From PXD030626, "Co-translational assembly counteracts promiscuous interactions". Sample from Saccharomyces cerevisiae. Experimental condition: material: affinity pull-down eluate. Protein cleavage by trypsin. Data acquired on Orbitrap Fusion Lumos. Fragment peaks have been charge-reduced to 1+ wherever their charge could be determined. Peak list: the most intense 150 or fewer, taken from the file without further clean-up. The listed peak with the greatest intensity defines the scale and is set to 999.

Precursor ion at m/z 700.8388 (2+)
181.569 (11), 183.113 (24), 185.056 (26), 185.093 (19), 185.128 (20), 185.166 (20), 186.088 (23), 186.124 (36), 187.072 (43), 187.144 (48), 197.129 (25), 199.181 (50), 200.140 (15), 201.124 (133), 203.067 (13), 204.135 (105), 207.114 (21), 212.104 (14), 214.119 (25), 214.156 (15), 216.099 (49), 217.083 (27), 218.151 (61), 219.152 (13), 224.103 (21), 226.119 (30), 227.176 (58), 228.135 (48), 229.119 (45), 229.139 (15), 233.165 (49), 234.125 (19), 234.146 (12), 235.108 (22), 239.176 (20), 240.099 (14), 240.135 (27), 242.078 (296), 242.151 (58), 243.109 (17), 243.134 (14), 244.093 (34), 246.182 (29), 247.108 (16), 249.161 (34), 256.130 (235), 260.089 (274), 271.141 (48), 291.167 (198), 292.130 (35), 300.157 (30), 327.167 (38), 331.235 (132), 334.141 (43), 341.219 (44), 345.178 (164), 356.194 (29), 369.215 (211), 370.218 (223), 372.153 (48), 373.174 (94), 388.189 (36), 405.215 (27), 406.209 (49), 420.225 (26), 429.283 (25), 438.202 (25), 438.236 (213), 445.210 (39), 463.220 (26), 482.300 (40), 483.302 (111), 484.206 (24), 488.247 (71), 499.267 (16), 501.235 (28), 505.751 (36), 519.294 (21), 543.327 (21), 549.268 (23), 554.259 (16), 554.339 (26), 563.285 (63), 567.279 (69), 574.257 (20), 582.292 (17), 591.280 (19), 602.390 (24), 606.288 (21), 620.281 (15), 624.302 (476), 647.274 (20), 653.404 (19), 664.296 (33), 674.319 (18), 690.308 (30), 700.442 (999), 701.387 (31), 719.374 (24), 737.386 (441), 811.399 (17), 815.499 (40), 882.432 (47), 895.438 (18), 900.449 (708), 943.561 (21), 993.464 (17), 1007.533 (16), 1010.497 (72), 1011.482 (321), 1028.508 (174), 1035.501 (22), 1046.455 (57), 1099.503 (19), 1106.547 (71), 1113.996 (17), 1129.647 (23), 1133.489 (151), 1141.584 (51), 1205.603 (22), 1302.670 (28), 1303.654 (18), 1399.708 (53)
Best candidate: GSDLQYLGEFSGK 99%
Modified residues: none | Share of listed intensity explained: 51% | Bonds covered: 9 of 12 | From protein: Exosome complex exonuclease RRP6 (RRP6, Q12149) | Protein's organism: Saccharomyces cerevisiae | Neutral mass: 1399.663 Da | Order taken from the database: G1-D3, G12-K13
Peaks accounted for: y2 (204.135), y3 (291.167), y4 (438.236), y5 (567.279), y6 (624.302), y7 (737.386), y8 (900.449), y9 (1028.508), y10 (1141.584), b3 (260.089), b4 (373.174), b5 (501.235), b6 (664.296), y2-18 (186.124), y4-18 (420.225), y5-18 (549.268), y6-18 (606.288), y7-18 (719.374), y8-18 (882.432), y9-18 (1010.497), y9-17 (1011.482), y9-18(2+) (505.751), b3-18 (242.078), b5-17 (484.206), b6-17 (647.274), a4 (345.178), internal SD-18 (185.056), internal GE (187.072), internal DL-28 (201.124), internal SD (203.067), internal FS-28 (207.114), internal LQ-28 (214.156), internal DL (229.119), internal FS (235.108), internal LQ (242.151), internal QY (292.130), internal LGE (300.157), internal GEF (334.141), internal LQY (405.215), internal YLGE (463.220)